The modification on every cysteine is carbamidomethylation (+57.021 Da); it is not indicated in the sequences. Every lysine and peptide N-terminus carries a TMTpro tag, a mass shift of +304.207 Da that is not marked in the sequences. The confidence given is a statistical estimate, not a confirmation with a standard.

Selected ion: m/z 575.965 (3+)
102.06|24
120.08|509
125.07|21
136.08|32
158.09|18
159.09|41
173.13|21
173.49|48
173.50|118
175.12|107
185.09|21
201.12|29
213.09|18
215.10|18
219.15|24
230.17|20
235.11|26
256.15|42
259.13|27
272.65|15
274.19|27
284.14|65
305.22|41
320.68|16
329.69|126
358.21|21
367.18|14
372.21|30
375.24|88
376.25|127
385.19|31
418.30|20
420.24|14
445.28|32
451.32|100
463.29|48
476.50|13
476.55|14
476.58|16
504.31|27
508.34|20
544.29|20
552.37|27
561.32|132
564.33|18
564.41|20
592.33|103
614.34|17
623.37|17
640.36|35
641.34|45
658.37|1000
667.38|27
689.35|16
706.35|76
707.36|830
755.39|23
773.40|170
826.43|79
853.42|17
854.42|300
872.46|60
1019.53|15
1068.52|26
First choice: ASEDFVDPWTVR - almost certain
Intensity explained: 85%
Cleavages seen: 11 of 11
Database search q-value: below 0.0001
From protein: Tryptophan--tRNA ligase, cytoplasmic (Wars1, P32921)
Protein's organism: Mus musculus
Fragment assignments:
102.06|24 immonium E
120.08|509 immonium F
125.07|21 none
136.08|32 none
158.09|18 y1-NH3
159.09|41 immonium W
173.13|21 internal-TV-CO
173.49|48 none
173.50|118 none
175.12|107 y1
185.09|21 internal-DP-CO
201.12|29 internal-TV
213.09|18 internal-DP
215.10|18 internal-VD
219.15|24 none
230.17|20 none
235.11|26 none
256.15|42 internal-PW-CO
259.13|27 none
272.65|15 y4-NH3++
274.19|27 y2
284.14|65 internal-PW
305.22|41 cleaved tag
320.68|16 y5-H2O++
329.69|126 y5++
358.21|21 y3-NH3
367.18|14 internal-PWT-H2O
372.21|30 none
375.24|88 y3
376.25|127 b1
385.19|31 internal-PWT
418.30|20 none
420.24|14 none
445.28|32 b2-H2O
451.32|100 none
463.29|48 b2
476.50|13 none
476.55|14 none
476.58|16 none
504.31|27 none
508.34|20 none
544.29|20 y4-NH3
552.37|27 none
561.32|132 y4
564.33|18 a3
564.41|20 none
592.33|103 b3
614.34|17 none
623.37|17 none
640.36|35 y5-H2O
641.34|45 y5-NH3
658.37|1000 y5
667.38|27 none
689.35|16 b4-H2O
706.35|76 none
707.36|830 b4
755.39|23 y6-H2O
773.40|170 y6
826.43|79 a5
853.42|17 none
854.42|300 b5
872.46|60 y7
1019.53|15 y8
1068.52|26 b7

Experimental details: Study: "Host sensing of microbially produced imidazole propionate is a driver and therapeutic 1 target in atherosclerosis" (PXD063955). Material from Mus musculus was analysed. The digest was prepared with trypsin. MS instrument: Orbitrap Fusion | fragmentation: HCD.